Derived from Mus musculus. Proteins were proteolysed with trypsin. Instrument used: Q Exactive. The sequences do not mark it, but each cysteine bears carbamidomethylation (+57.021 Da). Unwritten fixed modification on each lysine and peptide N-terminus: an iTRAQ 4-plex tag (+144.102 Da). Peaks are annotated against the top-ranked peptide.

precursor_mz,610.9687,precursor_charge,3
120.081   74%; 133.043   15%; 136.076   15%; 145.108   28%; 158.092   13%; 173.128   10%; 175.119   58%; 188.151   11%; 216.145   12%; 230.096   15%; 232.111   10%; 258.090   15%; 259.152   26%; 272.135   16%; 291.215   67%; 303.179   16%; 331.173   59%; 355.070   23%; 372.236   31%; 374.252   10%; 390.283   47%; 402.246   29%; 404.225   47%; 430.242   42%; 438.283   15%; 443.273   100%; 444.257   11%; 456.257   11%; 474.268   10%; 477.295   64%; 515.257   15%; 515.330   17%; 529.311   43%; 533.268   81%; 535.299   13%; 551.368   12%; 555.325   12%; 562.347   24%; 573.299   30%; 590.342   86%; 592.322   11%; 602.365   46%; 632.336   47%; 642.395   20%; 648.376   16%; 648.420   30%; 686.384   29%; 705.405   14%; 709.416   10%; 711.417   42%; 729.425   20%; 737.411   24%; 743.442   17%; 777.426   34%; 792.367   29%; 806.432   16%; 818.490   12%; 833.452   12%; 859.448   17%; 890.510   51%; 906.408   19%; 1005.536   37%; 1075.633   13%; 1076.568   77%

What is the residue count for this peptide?
15 amino acid residues.

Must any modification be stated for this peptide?
No.

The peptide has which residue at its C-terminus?
Residue: arginine (R).

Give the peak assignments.
ion	m/z
b3	443.27
b4	590.34
y5	533.27
imm F	120.08
y1	175.12
y4	404.23
y6	632.34
b2	372.24
y7	792.37
whole tag	145.11
b1	259.15
b5	737.41
a4	562.35
y8	906.41
b6-18	806.43
y5-18	515.26
imm C(cam)	133.04
y1-17	158.09
a5	709.42

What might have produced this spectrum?
NIAFFSTNCVEGTAR (confident, 99%)